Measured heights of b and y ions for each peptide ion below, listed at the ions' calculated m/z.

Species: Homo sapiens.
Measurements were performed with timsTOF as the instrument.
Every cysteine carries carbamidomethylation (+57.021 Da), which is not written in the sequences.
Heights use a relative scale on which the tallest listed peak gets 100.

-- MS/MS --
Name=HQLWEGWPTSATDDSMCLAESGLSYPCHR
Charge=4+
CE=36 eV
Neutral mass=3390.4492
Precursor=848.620
# mass  Int.  label
266.125  77  b2
312.178  53  y2
379.209  55  b3
469.219  73  b7^2
517.746  51  b8^2
538.751  85  y9^2
565.288  55  b4
568.270  56  b9^2
569.261  70  y4
694.331  34  b5
695.333  65  y12^2
732.325  22  y5
751.352  98  b6
775.348  100  y13^2
819.357  76  y6
884.384  62  y15^2
932.441  37  y7
937.432  71  b7
941.898  68  y16^2
989.462  49  y8
999.411  41  y17^2
1034.484  23  b8
1049.935  50  y18^2
1076.494  61  y9
1085.453  75  y19^2
1128.970  40  y20^2
1135.532  70  b9
1179.493  51  y21^2
1205.537  41  y10
1222.564  41  b10
1228.020  64  y22^2
1230.515  56  b22^2
1276.574  46  y11

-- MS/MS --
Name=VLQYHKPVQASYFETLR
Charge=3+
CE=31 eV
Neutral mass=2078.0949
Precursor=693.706
# mass  Int.  label
341.218  58  b3
389.251  36  y3
458.232  62  y7^2
483.282  100  b8^2
504.282  84  b4
518.293  60  y4
547.311  49  b9^2
582.830  90  b10^2
626.346  53  b11^2
641.341  28  b5
655.841  48  y11^2
665.362  60  y5
707.878  28  b12^2
719.888  73  y12^2
769.436  42  b6
781.412  76  b13^2
788.418  45  y13^2
828.425  99  y6
845.933  60  b14^2
866.488  49  b7
869.949  56  y14^2
915.457  28  y7
933.979  34  y15^2
965.557  66  b8
986.494  53  y8
990.521  35  y16^2
1093.615  18  b9
1114.553  61  y9
1213.621  34  y10
1310.674  24  y11
1438.769  58  y12

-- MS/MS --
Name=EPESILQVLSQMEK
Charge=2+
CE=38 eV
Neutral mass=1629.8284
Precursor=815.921
# mass  Int.  label
227.103  4  b2
276.155  16  y2
356.145  6  b3
407.196  24  y3
443.177  14  b4
535.254  35  y4
556.261  23  b5
622.286  100  y5
669.345  14  b6
735.371  68  y6
797.404  12  b7
834.439  59  y7
896.472  19  b8
962.498  86  y8
1009.556  16  b9
1075.582  100  y9
1096.589  4  b10
1188.666  8  y10
1224.647  8  b11
1275.698  6  y11
1404.740  4  y12
1484.730  3  b13

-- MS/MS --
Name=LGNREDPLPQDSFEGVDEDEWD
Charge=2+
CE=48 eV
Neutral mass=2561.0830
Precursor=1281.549
# mass  Int.  label
441.257  44  b4
449.167  50  y3
570.299  53  b5
685.326  37  b6
693.236  20  y5
808.263  56  y6
895.463  100  b8
907.332  72  y7
964.353  49  y8
1327.496  37  y11
1469.702  19  b13
1667.634  25  y14

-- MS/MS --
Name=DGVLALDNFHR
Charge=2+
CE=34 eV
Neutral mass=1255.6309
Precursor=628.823
# mass  Int.  label
272.124  29  b3
312.178  34  y2
385.208  37  b4
456.245  29  b5
459.246  28  y3
569.329  17  b6
573.289  37  y4
684.356  12  b7
688.316  81  y5
801.400  47  y6
872.437  100  y7
945.468  35  b9
985.521  35  y8
1082.526  11  b10
1084.590  8  y9